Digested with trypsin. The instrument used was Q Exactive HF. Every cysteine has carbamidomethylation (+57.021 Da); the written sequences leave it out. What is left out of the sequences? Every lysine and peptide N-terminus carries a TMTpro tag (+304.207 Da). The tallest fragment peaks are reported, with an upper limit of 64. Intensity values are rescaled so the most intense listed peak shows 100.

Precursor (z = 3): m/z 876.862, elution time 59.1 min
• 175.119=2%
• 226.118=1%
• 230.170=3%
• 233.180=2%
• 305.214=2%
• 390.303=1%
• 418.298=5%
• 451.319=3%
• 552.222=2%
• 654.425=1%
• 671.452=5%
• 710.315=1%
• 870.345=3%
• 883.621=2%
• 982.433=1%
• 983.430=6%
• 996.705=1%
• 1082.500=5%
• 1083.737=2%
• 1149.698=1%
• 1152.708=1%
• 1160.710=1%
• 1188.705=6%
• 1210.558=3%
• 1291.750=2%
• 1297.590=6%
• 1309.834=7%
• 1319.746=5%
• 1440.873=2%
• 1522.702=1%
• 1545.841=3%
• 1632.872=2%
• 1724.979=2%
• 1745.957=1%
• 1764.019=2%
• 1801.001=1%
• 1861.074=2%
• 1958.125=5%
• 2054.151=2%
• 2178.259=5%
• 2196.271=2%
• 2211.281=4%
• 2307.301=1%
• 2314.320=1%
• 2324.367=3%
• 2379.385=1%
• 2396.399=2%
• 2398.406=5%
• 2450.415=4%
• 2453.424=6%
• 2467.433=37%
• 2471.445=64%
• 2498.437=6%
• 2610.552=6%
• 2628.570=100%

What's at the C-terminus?
The residue is lysine (K).

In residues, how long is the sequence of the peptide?
15 residues.

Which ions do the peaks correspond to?
- y(1) +K, 451.319
- y(2) +K, 883.621
- y(3) +L, 996.705
- y(4) +S, 1083.737
- y(6) +PE, 1309.834
- y(7) +M, 1440.873
- y(10) +PPE, 1764.019
- y(11) +P, 1861.074
- y(12) +P, 1958.125
- y(14) +PR, 2211.281
- b(1) +L, 418.298
- b(3) +PR, 671.452
- b(8), 1188.705
- b(9) +M, 1319.746
- b(11) +PE, 1545.841
- b(12) +S, 1632.872
- b(13) +L, 1745.957
- b(14) +K, 2178.259
- b(3)-NH3, 654.425
- a(1), 390.303
- a(8), 1160.710
- a(9), 1291.750
- p, 2628.570
- intact tag, 305.214

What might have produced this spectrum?
LPRPPPPEMPESLKK, probability 99%

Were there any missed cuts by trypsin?
The chain stayed uncut after K14, which makes 1.

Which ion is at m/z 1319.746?
At m/z 1319.746 the ion is b(9), which denotes the first 9 residues (LPRPPPPEM), charge 1+.

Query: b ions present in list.
b1, b3, b8, b9, b11, b12, b13 and b14.